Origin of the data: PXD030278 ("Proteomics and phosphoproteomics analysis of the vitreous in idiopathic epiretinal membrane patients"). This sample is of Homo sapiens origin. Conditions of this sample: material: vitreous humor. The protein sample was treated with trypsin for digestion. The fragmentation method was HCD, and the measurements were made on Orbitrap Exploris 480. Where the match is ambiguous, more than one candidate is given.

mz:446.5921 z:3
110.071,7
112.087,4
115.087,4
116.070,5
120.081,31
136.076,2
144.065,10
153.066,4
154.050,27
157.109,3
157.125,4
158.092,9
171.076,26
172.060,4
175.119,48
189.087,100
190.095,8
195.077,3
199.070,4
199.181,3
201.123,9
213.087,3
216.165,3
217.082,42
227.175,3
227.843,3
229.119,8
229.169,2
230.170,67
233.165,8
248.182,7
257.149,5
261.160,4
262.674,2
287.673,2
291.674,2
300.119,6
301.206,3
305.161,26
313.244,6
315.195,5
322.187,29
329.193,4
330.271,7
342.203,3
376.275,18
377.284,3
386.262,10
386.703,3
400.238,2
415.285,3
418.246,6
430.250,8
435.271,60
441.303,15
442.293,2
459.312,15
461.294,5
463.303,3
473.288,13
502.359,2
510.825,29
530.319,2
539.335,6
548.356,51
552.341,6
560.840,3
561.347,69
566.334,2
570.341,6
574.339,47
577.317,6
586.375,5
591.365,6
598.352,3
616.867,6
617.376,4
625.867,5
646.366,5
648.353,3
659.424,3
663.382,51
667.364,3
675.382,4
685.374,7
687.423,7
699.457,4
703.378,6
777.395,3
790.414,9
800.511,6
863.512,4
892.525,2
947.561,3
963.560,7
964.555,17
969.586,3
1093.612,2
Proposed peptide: SETK[TMT6plex]DLLFR
Confidence: very high
Mass error: -0.7 ppm | Backbone bonds with an ion: 8 of 8 | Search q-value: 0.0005 | Source protein: Serotransferrin (TF, P02787) | Residues: 643-651 | Taxon: Homo sapiens | Precursor neutral mass: 1336.754 Da | Order taken from the database: none
Identified fragments:
175.119: y1 +R
322.187: y2 +F
435.271: y3 +L
548.356: y4 +L
663.382: y5 +D
510.825: y6++ +K[TMT6plex]
561.347: y7++ +T
625.867: y8++ +E
217.082: b2 +SE
675.382: b4 +TK[TMT6plex]
790.414: b5 +D
157.109: y1-H2O
158.092: y1-NH3
305.161: y2-NH3
418.246: y3-NH3
552.341: y7-H2O++
616.867: y8-H2O++
199.070: b2-H2O
300.119: b3-H2O
329.193: b4-H2O++
386.703: b5-H2O++
189.087: a2
199.181: internal LL-CO
201.123: internal DL-CO
227.175: internal LL
229.119: internal DL
233.165: internal LF-CO
261.160: internal LF
342.203: internal DLL
441.303: internal TK[TMT6plex]-H2O
459.312: internal TK[TMT6plex]
574.339: internal TK[TMT6plex]D
586.375: internal K[TMT6plex]DL
687.423: internal TK[TMT6plex]DL
699.457: internal K[TMT6plex]DLL
703.378: internal ETK[TMT6plex]D
112.087: immonium R-NH3
120.081: immonium F
230.170: whole tag